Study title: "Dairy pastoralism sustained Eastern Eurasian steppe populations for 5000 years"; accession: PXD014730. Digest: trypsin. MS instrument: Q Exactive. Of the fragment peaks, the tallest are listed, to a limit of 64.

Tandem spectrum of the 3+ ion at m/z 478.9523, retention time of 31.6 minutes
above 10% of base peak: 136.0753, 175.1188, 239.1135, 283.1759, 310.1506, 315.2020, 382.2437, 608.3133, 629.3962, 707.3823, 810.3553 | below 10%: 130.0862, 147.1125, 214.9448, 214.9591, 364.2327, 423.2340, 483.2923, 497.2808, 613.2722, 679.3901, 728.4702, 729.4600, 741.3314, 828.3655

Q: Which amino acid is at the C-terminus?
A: K = lysine.

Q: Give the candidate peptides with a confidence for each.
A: THAIGQVVPGKVTK, probability 0.99

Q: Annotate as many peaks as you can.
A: 130.09 y1-NH3 | 147.11 y1 | 239.11 b2 | 283.18 internal PGK | 310.15 b3 | 315.20 y6^2 | 382.24 internal VPGK | 423.23 b4 | 483.29 internal PGKVT | 608.31 b6 | 629.40 y6 | 679.39 a7 | 707.38 b7 | 728.47 y7

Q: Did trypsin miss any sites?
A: 1, located after K11.